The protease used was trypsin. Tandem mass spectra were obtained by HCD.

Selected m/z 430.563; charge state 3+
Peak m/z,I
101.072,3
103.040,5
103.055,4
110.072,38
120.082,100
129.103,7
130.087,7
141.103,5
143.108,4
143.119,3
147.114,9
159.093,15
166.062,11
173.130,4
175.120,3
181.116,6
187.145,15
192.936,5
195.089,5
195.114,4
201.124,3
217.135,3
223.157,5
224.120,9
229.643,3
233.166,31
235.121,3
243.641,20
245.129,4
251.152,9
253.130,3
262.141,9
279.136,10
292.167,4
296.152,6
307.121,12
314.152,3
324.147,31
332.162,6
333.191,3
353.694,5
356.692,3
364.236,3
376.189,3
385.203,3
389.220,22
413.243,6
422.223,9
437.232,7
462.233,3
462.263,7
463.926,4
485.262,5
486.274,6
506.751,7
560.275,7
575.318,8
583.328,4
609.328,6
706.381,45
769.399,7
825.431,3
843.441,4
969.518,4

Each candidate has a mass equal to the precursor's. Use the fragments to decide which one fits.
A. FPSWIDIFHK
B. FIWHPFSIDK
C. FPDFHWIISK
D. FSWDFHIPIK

It is B, FIWHPFSIDK. b and y ions matched to peaks: 3 for A, 8 for B, 2 for C and 1 for D.

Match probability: 99%
Assignments: 110.07 is H immonium; 120.08 is F immonium; 129.10 is y1-H2O; 130.09 is y1-NH3; 147.11 is y1; 159.09 is W immonium; 173.13 is internal SI-CO; 201.12 is internal SI; 217.14 is internal PF-CO; 233.17 is a2; 235.12 is internal HP; 245.13 is internal PF; 262.14 is y2; 296.15 is internal WH-CO; 314.15 is internal PFS-H2O; 324.15 is internal WH; 332.16 is internal PFS; 353.69 is y6(2+); 422.22 is y7(2+); 437.23 is internal IWH; 462.26 is y4; 506.75 is y8-NH3(2+); 560.28 is internal PFSID; 609.33 is y5; 706.38 is y6; 825.43 is y7-H2O; 843.44 is y7